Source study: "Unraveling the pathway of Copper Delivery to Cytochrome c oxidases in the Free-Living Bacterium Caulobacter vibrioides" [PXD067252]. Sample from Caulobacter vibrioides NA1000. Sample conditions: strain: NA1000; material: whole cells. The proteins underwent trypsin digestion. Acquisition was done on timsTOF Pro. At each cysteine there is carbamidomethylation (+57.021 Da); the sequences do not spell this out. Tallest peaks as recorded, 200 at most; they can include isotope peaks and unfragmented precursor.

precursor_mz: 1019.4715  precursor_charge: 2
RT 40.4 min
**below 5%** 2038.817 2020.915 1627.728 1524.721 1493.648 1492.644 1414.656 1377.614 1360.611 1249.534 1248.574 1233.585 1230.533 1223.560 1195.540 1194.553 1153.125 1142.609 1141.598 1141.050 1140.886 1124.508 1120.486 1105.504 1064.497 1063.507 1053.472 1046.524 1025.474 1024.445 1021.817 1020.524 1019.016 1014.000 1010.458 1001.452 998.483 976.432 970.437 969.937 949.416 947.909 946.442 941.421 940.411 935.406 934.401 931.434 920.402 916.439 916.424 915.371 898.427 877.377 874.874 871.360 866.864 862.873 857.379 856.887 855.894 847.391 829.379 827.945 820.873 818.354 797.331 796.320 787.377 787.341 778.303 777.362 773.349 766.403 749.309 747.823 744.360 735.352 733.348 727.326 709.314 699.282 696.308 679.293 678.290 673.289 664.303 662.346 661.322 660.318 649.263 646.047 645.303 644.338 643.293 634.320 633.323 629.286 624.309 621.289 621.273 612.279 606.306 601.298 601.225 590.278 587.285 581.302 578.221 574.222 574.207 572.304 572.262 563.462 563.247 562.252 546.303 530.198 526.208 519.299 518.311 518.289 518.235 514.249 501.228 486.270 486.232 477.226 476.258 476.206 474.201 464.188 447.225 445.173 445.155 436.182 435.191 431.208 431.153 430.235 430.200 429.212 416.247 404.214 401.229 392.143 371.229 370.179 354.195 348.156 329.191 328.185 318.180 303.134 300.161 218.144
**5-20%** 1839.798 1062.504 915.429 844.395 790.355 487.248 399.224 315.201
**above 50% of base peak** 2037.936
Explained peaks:
315.201	y3
328.185	b3
329.191	b3 iso1
348.156	internal EAF
371.229	a4
392.143	internal FDE
399.224	b4
430.235	y4
431.153	internal DEW
447.225	internal VEAF
487.248	y5
578.221	internal FDEW
606.306	y6-18
624.309	y6
633.323	a6
661.322	b6
787.377	y7
790.355	b7
844.395	y8
855.894	y15(2+)
915.429	y9
916.439	y9 iso1
920.402	y16(2+)
969.937	y17(2+)
970.437	y17(2+) iso1
976.432	b8
1010.458	precursor-18(2+)
1062.504	y10
1063.507	y10 iso1
1105.504	b9-18
1194.553	b10
1248.574	y11
1360.611	y12-17
1377.614	y12
1414.656	b12
1492.644	y13
1493.648	y13 iso1
1839.798	y16
2037.936	precursor
Sequences that fit:
1. VVEAFDEWFAGYHGDPAK (99%)
PTMs: none
Formula: C96H128N22O28
Calculated mass: 2036.9268 Da
Error: +0.8 ppm
Bond coverage: 15 of 17
Protein match: GTP cyclohydrolase 1 (folE, Q9AAY3)
Species: Caulobacter vibrioides
Observed mass: 2036.928 Da
Residues whose order the peaks leave open: P16-K18